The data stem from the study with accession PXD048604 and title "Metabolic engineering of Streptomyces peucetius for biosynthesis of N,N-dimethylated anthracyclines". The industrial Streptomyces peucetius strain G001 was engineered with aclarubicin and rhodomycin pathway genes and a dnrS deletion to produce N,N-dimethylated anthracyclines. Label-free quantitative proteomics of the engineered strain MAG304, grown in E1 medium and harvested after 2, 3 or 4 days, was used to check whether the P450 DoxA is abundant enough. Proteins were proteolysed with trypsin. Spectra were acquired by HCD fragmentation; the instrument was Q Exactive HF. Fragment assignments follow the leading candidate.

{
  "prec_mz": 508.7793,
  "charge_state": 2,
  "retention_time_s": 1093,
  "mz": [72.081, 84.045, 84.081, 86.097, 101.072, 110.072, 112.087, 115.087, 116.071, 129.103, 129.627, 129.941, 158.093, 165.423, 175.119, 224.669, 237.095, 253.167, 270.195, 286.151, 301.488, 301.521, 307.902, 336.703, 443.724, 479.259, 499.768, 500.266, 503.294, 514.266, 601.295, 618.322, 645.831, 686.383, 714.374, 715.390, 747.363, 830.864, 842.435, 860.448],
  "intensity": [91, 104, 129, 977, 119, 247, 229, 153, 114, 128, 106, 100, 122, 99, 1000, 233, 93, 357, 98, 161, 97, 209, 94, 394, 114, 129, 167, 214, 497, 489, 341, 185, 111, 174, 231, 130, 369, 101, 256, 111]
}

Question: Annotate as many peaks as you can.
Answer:
175.12 → y1 +R
503.29 → y4 +SIQ
618.32 → y5 +D
747.36 → y6 +E
270.20 → b2 +IR
514.27 → b4 +ED
601.30 → b5 +S
714.37 → b6 +I
842.44 → b7 +Q
158.09 → y1-NH3
286.15 → y2-NH3
443.72 → y7-NH3++
253.17 → b2-NH3
686.38 → a6
499.77 → precursor-H2O++
500.27 → precursor-NH3++
84.05 → immonium E-H2O
86.10 → immonium L/I
101.07 → immonium Q
112.09 → immonium R-NH3

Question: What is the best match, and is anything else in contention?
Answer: IREDSIQR
ID confidence: 99%

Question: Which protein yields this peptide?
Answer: DNA gyrase subunit B (gyrB, A0ABY6II57), residues 616 to 623.